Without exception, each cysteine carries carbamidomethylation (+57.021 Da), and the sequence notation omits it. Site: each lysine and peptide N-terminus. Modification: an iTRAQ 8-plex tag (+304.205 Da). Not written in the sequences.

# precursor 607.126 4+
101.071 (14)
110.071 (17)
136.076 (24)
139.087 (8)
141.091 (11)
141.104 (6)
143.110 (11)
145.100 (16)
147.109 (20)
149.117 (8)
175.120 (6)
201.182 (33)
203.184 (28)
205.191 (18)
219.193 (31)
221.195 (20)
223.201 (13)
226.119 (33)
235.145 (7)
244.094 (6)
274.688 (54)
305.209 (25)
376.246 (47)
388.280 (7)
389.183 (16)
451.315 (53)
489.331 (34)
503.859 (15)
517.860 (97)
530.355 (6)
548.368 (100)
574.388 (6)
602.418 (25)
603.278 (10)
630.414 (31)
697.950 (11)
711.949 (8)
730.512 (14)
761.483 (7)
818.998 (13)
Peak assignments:
101.071 imm(Q)
136.076 imm(Y)
226.119 internal PQ
244.094 internal DQ
274.688 y2²⁺
305.209 intact tag
376.246 b1
451.315 y1
489.331 b2
517.860 b4²⁺
530.355 y2-H2O
548.368 y2
602.418 b3
603.278 internal PQYVD
630.414 b6²⁺
711.949 b7²⁺
761.483 b8²⁺
818.998 b9²⁺
Peptide candidates:
  AIIKPQYVDQIPK [very high]
Bonds covered: 10 of 12; Residues whose order the peaks leave open: P5-Q6, Q10-I11

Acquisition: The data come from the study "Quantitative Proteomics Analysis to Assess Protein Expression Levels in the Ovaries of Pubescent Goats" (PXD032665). The sample is from Capra hircus. Proteolysis: trypsin. Instrument for these spectra: Q Exactive HF.